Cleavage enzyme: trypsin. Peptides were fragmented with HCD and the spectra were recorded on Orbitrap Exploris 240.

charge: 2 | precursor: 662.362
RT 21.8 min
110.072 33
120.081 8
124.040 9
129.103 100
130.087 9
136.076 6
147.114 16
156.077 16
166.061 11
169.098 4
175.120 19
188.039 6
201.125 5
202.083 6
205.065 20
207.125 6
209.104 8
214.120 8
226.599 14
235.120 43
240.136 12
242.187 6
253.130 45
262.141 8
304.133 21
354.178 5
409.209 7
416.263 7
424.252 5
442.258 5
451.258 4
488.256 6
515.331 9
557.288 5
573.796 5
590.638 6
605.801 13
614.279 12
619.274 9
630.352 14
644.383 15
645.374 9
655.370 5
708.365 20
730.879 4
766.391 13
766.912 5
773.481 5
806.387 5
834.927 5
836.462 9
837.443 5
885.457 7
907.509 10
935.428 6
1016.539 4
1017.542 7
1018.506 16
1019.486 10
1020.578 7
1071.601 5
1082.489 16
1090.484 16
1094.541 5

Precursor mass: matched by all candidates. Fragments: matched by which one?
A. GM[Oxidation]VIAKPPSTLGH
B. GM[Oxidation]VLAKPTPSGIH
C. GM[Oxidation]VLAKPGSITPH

GM[Oxidation]VLAKPGSITPH, labeled C. The b and y ions that match come to 8 for A, 8 for B and 11 for C.

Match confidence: 99%
Assignments:
110.07,imm(H)
156.08,y1
205.07,b2
235.12,y2-H2O
240.14,b3-CH4SO
253.13,y2
304.13,b3
354.18,y3
488.26,b5
708.37,y7
836.46,y8
907.51,y9
1020.58,y10
1071.60,b11